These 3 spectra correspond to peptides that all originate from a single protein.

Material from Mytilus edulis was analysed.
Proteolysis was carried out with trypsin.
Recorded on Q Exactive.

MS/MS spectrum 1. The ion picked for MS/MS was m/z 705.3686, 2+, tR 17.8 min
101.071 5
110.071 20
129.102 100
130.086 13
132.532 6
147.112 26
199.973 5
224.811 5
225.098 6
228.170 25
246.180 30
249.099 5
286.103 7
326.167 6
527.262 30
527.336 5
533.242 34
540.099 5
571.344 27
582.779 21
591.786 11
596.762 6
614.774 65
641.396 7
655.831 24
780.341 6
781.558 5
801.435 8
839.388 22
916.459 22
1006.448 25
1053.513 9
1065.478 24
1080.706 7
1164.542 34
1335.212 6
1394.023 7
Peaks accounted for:
ion	m/z
y1	147.112
y2	246.180
y5	571.344
y7	801.435
y8	916.459
y9	1053.513
y9^2	527.262
y10^2	591.786
y11^2	655.831
b2	228.170
b7	839.388
b9	1065.478
b9^2	533.242
b10	1164.542
b10^2	582.779
y1-H2O	129.102
y1-NH3	130.086
internal PEV	326.167
H immonium	110.071
Best match: VKEHDETPEVVK
Confidence: 99%

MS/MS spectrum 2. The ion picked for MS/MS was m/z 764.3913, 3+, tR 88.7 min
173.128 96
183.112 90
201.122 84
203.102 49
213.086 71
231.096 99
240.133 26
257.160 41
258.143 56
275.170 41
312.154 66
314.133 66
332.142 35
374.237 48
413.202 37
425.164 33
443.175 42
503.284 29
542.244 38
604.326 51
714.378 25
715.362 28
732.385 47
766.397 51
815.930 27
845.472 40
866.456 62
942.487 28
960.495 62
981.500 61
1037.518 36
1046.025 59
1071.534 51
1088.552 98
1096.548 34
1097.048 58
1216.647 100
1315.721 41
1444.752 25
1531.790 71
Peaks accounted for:
ion	m/z
y2	275.170
y3	374.237
y4	503.284
y5	604.326
y6	732.385
y7	845.472
y8	960.495
y9	1088.552
y10	1216.647
y11	1315.721
y12	1444.752
y13	1531.790
y13^2	766.397
y14^2	815.930
y15^2	866.456
y17^2	981.500
y18^2	1046.025
y19^2	1096.548
b2	201.122
y2-H2O	257.160
y2-NH3	258.143
y6-H2O	714.378
y6-NH3	715.362
y8-H2O	942.487
y9-NH3	1071.534
b2-H2O	183.112
b3-H2O	312.154
b4-H2O	413.202
b5-H2O	542.244
a2	173.128
internal TE-CO	203.102
internal TE-H2O	213.086
internal TE	231.096
internal TET-H2O	314.133
internal TET	332.142
y19^2 iso1	1097.048
Best match: VTETETVSEVKQDIQTEVQK
Confidence: 99%

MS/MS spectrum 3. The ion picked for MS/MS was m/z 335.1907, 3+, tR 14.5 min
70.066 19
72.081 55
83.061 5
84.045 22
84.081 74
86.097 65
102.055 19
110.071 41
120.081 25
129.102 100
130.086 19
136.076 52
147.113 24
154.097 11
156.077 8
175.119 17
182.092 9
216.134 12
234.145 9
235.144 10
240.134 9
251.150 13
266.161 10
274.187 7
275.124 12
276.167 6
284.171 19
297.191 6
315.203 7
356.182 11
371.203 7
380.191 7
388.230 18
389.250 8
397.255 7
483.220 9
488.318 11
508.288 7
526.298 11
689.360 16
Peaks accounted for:
ion	m/z
y1	147.113
y2	284.171
y3	397.255
y4	526.298
y5	689.360
b2	216.134
b3	315.203
y1-H2O	129.102
y1-NH3	130.086
y2-H2O	266.161
y4-H2O	508.288
b3-H2O	297.191
internal LH	251.150
internal ELH	380.191
V immonium	72.081
E-H2O immonium	84.045
K-NH3 immonium	84.081
L/I immonium	86.097
E immonium	102.055
H immonium	110.071
Y immonium	136.076
Best match: SKVYELHK
Confidence: 99%

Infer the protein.
Protein 4.1 homolog,Cytoskeletal protein 4.1,Band 4.1-like protein 1,Band 4.1-like protein 2,Protein 4.1,Band 4.1-like protein 3 (MEDL_32026, A0A8S3SC82).